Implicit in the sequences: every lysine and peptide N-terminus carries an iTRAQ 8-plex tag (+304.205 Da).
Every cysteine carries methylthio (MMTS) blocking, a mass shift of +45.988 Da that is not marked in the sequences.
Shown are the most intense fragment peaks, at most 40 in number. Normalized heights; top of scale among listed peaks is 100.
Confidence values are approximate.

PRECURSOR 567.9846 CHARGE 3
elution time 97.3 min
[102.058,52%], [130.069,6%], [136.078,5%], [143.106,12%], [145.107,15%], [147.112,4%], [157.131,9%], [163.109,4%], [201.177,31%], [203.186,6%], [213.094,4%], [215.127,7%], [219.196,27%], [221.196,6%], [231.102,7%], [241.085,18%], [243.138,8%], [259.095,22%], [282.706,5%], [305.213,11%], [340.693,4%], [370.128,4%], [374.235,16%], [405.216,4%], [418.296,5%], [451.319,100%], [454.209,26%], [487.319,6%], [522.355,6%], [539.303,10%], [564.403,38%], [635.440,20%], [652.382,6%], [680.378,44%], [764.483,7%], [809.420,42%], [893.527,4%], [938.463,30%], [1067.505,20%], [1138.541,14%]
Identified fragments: 451.319 (y1+ +K), 564.403 (y2+ +I), 282.706 (y2++), 635.440 (y3+ +A), 764.483 (y4+ +E), 893.527 (y5+ +E), 454.209 (b1+ +C), 680.378 (b3+ +LL), 809.420 (b4+ +E), 938.463 (b5+ +E), 1067.505 (b6+ +E), 1138.541 (b7+ +A), 374.235 (y4-NH3++), 539.303 (a2+), 652.382 (a3+), 259.095 (internal-EE), 305.213 (tag ion)
Peptide matches:
* CLLEEEAIK: 99%
Modifications: only the fixed ones | Chemical formula: C60[13C]14H128N16[15N]2O22S2 | Monoisotopic mass: 1700.9302 Da | Precursor mass error: +1.0 ppm | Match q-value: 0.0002 | Measured neutral mass: 1700.932 Da

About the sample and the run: Species in the dataset: Lupinus albus and Lupinus mutabilis. The study asks how sugar starvation and asparagine feeding change the proteome of lupin embryonic axes, with a focus on lipid breakdown, peroxisomes and autophagy. Embryonic axes of white lupin and Andean lupin were isolated from imbibed seeds and cultured for 96 h in the dark on Heller medium with or without 60 mM sucrose, each with or without 35 mM asparagine. Proteins were compared by multiplexed iTRAQ labelling in three independent experiments. Sample details: material: embryonic axes; time: 96 h in vitro culture; medium: Heller medium. Cleavage enzyme: trypsin. MS instrument: Q Exactive.